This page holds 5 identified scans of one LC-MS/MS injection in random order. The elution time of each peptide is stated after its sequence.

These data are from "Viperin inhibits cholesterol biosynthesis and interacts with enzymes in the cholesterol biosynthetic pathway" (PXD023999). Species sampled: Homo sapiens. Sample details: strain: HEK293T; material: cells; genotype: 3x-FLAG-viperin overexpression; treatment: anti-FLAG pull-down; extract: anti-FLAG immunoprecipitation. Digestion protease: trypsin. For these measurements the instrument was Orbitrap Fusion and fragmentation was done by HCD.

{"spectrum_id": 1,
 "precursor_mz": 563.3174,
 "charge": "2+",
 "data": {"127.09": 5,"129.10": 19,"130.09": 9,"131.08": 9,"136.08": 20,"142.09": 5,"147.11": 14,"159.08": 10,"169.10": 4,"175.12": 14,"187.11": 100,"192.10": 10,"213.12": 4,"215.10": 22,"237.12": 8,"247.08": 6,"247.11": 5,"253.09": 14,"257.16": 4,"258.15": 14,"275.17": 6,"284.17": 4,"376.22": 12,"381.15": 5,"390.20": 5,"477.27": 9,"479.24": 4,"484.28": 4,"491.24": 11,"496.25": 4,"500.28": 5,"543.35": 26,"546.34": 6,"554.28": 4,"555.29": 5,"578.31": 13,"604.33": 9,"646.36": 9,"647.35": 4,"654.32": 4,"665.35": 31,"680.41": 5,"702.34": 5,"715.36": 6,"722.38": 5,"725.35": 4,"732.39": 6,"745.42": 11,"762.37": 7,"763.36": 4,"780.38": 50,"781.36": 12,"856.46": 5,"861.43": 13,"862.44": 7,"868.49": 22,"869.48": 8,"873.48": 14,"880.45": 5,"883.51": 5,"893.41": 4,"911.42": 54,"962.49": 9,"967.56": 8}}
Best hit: SAVSTHPSIVK
Assignment confidence: very high, 99%
Fragment matches: {"y1-H2O": 129.10, "y1-NH3": 130.09, "a2": 131.08, "y1": 147.11, "b2": 159.08, "b3": 258.15, "y9²⁺": 484.28, "y5": 543.35, "y6": 680.41, "b9-H2O": 862.44, "y8": 868.49, "b9": 880.45, "y9": 967.56}
RT: 44.8 min

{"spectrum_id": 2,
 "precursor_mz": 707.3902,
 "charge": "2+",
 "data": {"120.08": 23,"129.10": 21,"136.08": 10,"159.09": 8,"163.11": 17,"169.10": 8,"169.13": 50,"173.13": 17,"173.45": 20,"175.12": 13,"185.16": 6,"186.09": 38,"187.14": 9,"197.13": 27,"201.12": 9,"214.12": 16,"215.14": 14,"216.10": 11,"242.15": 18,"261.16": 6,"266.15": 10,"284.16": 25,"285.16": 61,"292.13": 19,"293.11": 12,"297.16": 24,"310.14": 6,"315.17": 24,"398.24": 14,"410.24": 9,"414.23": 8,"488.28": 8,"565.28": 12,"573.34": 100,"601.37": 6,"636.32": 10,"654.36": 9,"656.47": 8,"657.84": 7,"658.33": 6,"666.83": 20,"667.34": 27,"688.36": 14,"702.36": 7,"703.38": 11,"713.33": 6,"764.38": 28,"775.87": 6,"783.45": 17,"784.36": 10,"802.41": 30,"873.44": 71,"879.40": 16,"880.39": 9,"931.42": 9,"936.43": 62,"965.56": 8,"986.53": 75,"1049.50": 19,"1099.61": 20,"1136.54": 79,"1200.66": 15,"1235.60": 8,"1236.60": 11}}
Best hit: VNTLLANDPTSLR
Assignment confidence: very high, 99%
Fragment matches: {"y1": 175.12, "b2": 214.12, "b3-H2O": 297.16, "b3": 315.17, "b4-H2O": 410.24, "y5": 573.34, "y6": 688.36, "y7": 802.41, "y8": 873.44, "y9": 986.53, "y10": 1099.61, "y11": 1200.66}
RT: 89.7 min

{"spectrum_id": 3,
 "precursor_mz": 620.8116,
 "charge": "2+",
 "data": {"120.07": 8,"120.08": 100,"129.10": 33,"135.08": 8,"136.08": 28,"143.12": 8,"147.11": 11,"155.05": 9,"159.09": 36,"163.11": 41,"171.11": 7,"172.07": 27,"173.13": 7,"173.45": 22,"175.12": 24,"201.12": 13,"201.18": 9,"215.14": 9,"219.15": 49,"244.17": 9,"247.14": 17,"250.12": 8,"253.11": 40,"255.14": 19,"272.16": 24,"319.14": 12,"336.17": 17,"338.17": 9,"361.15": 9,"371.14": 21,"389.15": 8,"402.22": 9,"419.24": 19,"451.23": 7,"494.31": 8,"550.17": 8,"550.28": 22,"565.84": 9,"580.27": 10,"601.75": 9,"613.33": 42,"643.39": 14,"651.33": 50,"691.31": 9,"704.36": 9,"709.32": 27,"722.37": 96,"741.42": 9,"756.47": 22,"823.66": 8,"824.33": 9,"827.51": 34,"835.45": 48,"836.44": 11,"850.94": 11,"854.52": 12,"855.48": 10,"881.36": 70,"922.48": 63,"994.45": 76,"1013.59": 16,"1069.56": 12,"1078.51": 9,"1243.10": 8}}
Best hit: GNFSLATMFPR
Assignment confidence: very high, 99%
Fragment matches: {"imm F": 120.08, "b2-NH3": 155.05, "b2": 172.07, "y1": 175.12, "y2-NH3": 255.14, "b3": 319.14, "b4-NH3": 389.15, "y3-NH3": 402.22, "y3": 419.24, "y4": 550.28, "y5": 651.33, "y6-H2O": 704.36, "y6": 722.37, "y7": 835.45, "y8": 922.48, "y9": 1069.56}
RT: 122.7 min

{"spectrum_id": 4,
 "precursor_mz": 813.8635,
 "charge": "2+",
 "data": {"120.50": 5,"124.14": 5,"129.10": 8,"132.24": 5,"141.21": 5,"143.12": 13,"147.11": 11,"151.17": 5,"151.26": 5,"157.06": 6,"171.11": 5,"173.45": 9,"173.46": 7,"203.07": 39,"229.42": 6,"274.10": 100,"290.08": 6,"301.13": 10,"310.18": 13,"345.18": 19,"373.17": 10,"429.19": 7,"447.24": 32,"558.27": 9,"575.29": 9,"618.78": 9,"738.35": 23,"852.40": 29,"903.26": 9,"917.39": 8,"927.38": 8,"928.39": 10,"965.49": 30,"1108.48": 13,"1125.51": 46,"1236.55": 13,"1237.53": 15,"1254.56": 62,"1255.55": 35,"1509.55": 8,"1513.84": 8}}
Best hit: SDAVEC(+57.02)LNYQHYK
Assignment confidence: very high, 99%
Fragment matches: {"y1-H2O": 129.10, "internal AV-CO": 143.12, "y1": 147.11, "internal AV": 171.11, "b2": 203.07, "b3": 274.10, "internal EC(+57.02)": 290.08, "internal HY": 301.13, "y2": 310.18, "a4": 345.18, "b4": 373.17, "internal YQH": 429.19, "y3": 447.24, "y4-NH3": 558.27, "y4": 575.29, "y9-H2O²⁺": 618.78, "y5": 738.35, "y6": 852.40, "y7": 965.49, "y8-NH3": 1108.48, "y8": 1125.51, "y9-H2O": 1236.55, "y9-NH3": 1237.53, "y9": 1254.56}
RT: 64.4 min

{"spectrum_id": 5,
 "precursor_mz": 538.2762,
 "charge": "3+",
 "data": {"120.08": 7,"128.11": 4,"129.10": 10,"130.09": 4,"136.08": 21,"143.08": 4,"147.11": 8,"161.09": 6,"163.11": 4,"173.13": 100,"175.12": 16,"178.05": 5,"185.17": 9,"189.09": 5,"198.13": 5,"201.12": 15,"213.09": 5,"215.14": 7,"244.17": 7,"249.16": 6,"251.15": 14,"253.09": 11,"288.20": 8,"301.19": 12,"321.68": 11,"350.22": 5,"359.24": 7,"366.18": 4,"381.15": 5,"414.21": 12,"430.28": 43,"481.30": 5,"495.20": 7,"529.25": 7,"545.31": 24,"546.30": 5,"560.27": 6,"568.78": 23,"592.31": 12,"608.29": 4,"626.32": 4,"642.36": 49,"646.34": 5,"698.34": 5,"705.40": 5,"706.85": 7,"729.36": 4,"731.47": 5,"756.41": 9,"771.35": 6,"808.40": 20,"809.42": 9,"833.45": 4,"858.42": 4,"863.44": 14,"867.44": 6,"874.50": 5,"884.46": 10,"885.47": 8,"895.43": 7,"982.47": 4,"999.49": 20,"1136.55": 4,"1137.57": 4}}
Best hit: SIYLHDQNPDAALR
Assignment confidence: very high, 99%
Fragment matches: {"imm Y": 136.08, "internal AA": 143.08, "a2": 173.13, "y1": 175.12, "b2": 201.12, "internal PD": 213.09, "internal LH": 251.15, "internal HD": 253.09, "y2": 288.20, "y6²⁺": 321.68, "y3": 359.24, "internal LHD": 366.18, "internal HDQ": 381.15, "internal YLH": 414.21, "y4": 430.28, "internal HDQN": 495.20, "y5": 545.31, "y10-NH3²⁺": 560.27, "y10²⁺": 568.78, "y6": 642.36, "y12-NH3²⁺": 698.34, "y12²⁺": 706.85, "b6": 729.36, "y7": 756.41, "y8-NH3": 867.44, "y8": 884.46, "y9-NH3": 982.47, "y9": 999.49, "y10": 1136.55}
RT: 68.7 min